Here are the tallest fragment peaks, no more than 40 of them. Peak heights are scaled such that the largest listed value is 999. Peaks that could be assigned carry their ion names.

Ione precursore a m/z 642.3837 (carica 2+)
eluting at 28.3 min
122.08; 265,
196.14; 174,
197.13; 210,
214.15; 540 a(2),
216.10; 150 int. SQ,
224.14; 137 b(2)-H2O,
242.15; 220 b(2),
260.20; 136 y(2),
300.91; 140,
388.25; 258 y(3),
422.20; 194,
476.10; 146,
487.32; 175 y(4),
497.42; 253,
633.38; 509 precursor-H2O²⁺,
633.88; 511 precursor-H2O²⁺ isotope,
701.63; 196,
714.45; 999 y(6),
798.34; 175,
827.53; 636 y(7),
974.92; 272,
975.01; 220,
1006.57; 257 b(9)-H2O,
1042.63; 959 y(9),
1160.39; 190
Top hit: QLSQINLVQLK [fairly confident, 90%]
Modified residues: none
Chemical formula: C57H102N16O17
Monoisotopic mass: 1282.7609 Da
Error: -6.3 ppm
Intensity explained: 69%
Backbone bonds with an ion: 6 of 10
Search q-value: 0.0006
Protein match: Dynein heavy chain (SS50377_14661, V6LX80)
Location: 905-915
Species: Spironucleus salmonicida
Precursor neutral mass: 1282.753 Da

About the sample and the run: The sample comes from Spironucleus salmonicida. Experimental condition: extract: native anti-HA co-immunoprecipitation eluate. The digestion used trypsin. The instrument was Orbitrap Fusion Lumos.